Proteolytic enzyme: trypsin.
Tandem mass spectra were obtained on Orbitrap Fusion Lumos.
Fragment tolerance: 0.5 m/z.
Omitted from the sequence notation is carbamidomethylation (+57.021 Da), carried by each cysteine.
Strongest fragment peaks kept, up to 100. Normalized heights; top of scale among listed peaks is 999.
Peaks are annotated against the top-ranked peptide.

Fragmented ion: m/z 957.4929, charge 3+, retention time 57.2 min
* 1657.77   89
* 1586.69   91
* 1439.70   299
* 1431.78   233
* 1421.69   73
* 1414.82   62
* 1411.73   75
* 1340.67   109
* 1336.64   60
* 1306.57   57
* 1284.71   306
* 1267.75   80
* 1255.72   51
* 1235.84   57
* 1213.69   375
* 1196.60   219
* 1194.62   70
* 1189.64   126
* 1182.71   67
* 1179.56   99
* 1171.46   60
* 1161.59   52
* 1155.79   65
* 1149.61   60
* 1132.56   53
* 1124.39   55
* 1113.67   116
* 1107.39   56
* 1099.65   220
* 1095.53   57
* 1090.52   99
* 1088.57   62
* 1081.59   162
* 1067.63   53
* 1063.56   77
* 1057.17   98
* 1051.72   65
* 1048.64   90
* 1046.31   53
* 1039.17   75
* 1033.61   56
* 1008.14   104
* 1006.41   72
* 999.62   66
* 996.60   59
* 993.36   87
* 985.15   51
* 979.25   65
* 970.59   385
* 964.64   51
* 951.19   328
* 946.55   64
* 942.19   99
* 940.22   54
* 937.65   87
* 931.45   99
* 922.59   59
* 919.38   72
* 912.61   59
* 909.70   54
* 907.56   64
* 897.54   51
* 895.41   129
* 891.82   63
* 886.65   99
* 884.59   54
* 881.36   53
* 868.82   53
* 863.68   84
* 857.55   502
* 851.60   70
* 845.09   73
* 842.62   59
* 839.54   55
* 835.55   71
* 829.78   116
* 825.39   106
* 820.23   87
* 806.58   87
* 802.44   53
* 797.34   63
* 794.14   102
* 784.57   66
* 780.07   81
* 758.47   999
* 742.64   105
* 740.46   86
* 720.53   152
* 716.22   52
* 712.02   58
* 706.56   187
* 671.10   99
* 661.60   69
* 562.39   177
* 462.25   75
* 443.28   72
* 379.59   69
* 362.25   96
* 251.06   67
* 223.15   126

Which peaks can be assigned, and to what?
362.25 [y3] | 562.39 [y5] | 758.47 [y7] | 857.55 [y8] | 970.59 [y9] | 1099.65 [y10] | 1213.69 [y11] | 1284.71 [y12] | 1431.78 [y13] | 1088.57 [y20++] | 251.06 [b2] | 1081.59 [b9] | 1196.60 [b10] | 1340.67 [b12] | 671.10 [b12++] | 1439.70 [b13] | 720.53 [b13++] | 1586.69 [b14] | 794.14 [b14++] | 1657.77 [b15] | 951.19 [b17++] | 1057.17 [b19++] | 443.28 [y4-H2O] | 740.46 [y7-H2O] | 839.54 [y8-H2O] | 1267.75 [y12-NH3] | 1414.82 [y13-NH3] | 462.25 [b4-H2O] | 1063.56 [b9-H2O] | 1179.56 [b10-NH3] | 1421.69 [b13-H2O] | 942.19 [b17-H2O++] | 223.15 [a2] | 829.78 [b15++ or y16-NH3++] | 886.65 [b16++ or y17-H2O++] | 895.41 [b8 or y17++]

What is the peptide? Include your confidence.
{"SYTKSKEAWDSGVFANEIVPVTVSQK": 0.99}